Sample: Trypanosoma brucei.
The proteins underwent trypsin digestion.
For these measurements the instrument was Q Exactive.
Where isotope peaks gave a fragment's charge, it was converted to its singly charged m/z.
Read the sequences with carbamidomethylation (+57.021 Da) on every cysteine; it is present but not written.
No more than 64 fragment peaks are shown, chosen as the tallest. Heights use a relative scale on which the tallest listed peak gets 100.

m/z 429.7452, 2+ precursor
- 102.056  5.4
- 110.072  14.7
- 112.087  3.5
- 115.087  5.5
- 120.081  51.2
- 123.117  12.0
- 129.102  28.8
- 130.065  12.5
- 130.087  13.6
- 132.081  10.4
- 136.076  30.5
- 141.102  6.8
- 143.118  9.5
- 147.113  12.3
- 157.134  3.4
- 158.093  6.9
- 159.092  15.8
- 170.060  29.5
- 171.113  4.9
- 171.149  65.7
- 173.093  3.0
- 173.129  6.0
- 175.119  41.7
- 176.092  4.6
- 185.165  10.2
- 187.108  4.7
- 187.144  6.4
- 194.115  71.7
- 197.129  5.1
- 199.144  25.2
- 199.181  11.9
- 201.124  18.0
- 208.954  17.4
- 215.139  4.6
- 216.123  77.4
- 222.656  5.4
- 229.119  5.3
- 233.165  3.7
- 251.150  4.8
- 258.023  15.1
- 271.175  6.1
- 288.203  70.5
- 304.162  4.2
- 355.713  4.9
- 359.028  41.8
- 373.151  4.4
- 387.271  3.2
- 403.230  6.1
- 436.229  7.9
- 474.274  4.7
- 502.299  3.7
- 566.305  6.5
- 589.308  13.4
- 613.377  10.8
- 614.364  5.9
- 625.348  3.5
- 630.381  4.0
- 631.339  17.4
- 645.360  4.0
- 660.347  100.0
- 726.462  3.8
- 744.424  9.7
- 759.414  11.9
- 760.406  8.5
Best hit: VVAWDLR
Posterior probability: 99%
Not ruled out: nothing close
PTMs: none
Formula: C40H63N11O10
Mass error: -0.1 ppm
From protein: Pre-mRNA processing factor 4 (PRP4)-like domain-containing protein (Tb10.70.7190, Q38CE4)
Protein positions: 365-371
Observed mass: 857.476 Da
Residues the ladder does not order: none
Annotation: 112.087 -> imm(R-NH3) | 158.093 -> y1-NH3 | 159.092 -> imm(W) | 171.149 -> a2 | 175.119 -> y1 | 199.144 -> b2 | 271.175 -> y2-NH3 | 288.203 -> y2 | 373.151 -> int. AWD | 403.230 -> y3 | 589.308 -> y4 | 660.347 -> y5 | 759.414 -> y6